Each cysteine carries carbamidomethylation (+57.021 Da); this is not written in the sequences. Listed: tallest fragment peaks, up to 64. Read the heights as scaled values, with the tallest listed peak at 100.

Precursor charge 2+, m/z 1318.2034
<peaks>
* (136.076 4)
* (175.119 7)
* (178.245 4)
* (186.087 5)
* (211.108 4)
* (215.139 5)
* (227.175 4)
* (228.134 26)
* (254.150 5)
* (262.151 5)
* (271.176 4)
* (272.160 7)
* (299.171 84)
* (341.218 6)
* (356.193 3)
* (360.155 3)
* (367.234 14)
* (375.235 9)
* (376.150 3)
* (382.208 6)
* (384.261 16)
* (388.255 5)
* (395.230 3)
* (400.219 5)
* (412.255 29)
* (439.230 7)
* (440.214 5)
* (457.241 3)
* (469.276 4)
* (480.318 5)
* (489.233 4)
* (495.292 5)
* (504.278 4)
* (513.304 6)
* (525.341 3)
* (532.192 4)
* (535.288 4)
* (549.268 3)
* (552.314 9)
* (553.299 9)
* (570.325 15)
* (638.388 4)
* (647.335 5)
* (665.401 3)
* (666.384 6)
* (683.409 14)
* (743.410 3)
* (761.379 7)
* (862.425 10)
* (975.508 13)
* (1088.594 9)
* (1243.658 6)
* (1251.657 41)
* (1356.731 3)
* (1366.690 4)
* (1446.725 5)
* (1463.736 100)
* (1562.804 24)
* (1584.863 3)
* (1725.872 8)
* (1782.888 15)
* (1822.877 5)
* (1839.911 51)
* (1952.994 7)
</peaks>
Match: no peptide assigned
Neutral mass: 2634.392 Da

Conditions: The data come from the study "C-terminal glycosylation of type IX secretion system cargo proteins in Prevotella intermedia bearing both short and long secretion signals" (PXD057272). The sample analysed here came from Prevotella intermedia ATCC 25611 = DSM 20706. The sample: strain: ATCC 25611; medium: brain-heart infusion and tryptic soy broth with hemin, vitamin K and cysteine; time: 24 h growth. The protease here was trypsin. Data were collected on Orbitrap Fusion Lumos.